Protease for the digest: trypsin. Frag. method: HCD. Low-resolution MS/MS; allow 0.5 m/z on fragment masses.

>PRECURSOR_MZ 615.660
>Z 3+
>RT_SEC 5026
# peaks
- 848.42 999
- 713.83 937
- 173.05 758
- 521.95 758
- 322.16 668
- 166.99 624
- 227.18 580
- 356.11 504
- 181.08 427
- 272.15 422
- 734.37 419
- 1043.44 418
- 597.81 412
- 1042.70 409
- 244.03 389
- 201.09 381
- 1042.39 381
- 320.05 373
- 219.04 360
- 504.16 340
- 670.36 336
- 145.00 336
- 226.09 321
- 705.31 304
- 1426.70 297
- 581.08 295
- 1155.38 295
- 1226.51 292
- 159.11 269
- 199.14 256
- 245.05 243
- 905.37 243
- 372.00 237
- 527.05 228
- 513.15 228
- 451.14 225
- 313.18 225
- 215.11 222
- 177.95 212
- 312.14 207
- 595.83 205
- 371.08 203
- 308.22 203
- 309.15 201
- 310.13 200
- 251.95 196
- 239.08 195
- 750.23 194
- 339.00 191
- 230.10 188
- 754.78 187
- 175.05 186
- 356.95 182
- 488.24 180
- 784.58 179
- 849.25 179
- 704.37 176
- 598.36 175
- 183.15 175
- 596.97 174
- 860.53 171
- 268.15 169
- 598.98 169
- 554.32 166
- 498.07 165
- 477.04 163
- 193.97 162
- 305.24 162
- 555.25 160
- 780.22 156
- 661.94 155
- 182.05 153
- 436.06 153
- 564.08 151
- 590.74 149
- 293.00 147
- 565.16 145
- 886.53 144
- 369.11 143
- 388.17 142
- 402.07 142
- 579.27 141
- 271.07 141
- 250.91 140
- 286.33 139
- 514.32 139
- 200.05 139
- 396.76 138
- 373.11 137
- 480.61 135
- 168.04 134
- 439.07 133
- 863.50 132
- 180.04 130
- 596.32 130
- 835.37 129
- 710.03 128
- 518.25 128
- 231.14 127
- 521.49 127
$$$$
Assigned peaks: 175.05 [y1], 322.16 [y2], 451.14 [y3], 226.09 [y3 2+], 734.37 [y6], 848.42 [y7], 1042.39 [y8], 521.95 [y8 2+], 670.36 [y11 2+], 1426.70 [y12], 713.83 [y12 2+], 173.05 [b2], 320.05 [b3], 145.00 [a2], 849.25 [y7 13C]
First choice: GDFVSLALH(cam)NGLLEFR, probability 75%
Neutral mass: 1843.958 Da